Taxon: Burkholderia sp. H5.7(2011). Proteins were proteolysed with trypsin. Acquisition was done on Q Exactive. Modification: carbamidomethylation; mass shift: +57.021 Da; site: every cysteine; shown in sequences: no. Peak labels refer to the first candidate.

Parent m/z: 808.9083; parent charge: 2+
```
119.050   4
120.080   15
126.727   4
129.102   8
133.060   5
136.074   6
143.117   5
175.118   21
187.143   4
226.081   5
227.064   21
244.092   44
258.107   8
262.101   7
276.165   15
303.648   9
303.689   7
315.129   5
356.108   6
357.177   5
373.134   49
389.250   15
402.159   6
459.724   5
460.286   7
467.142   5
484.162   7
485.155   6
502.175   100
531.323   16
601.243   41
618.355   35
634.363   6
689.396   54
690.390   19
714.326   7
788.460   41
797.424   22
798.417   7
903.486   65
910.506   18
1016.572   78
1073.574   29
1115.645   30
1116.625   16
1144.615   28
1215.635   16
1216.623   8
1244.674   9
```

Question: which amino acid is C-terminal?
Residue: arginine (R).

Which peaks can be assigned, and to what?
175.118 y1 | 634.363 y5 | 797.424 y6 | 910.506 y7 | 1073.574 y8 | 1144.615 y9 | 1215.635 y10 | 402.159 b4 | 120.080 imm F | 136.074 imm Y

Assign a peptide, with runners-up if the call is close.
ASNEAAYLYQLFAR
Reliability: 99%
Could also be: none

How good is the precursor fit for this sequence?
Calculated m/z 808.9070 implies an error of +1.6 ppm.

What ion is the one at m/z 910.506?
m/z 910.506 = y7; the last 7 residues (LYQLFAR), charge 1+.